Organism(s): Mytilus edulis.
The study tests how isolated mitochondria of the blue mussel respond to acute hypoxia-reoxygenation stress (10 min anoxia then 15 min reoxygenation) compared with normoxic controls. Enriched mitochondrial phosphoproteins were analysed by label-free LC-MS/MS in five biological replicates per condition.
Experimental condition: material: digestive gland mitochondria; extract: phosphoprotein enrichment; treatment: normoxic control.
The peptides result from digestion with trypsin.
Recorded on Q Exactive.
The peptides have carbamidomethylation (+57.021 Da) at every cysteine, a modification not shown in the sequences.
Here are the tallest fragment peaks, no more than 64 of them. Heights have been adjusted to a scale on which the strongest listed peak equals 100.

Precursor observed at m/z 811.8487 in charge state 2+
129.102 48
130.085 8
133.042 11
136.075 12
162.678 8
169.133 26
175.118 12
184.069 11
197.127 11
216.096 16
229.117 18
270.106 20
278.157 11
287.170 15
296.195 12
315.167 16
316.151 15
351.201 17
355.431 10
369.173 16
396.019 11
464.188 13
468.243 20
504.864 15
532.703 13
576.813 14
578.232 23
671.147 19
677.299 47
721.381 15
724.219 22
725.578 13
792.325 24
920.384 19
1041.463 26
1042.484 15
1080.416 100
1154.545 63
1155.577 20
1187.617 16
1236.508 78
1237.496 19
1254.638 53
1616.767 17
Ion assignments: 175.118 [y1]; 464.188 [y3]; 578.232 [y4]; 677.299 [y5]; 792.325 [y6]; 920.384 [y7]; 1080.416 [y8]; 1236.508 [y10]; 229.117 [b2]; 316.151 [b3]; 369.173 [b4-H2O]; 216.096 [int. SAG]; 315.167 [int. SAGV]; 133.042 [Imm-C(cam)]
Top hit: LDSAGVCQDVNECR (very high)
Modified residues: only the fixed ones
Calculated monoisotopic mass: 1621.6825 Da
Matched intensity: 41%
Backbone bonds with an ion: 10 of 13
From protein: TNFR-Cys domain-containing protein (MEDL_63513, A0A8S3VE38)
Species: Mytilus edulis
Precursor neutral mass: 1621.683 Da
Order not fixed by the main ion series: L1-D2, G5-V6, E12-C13
Apparently also in the isolation window: GDPVVITEDEEYKK (2+, m/z 811.40): 270.106 [b3]; 468.243 [b5]; 1041.463 [y8]; 1154.545 [y9]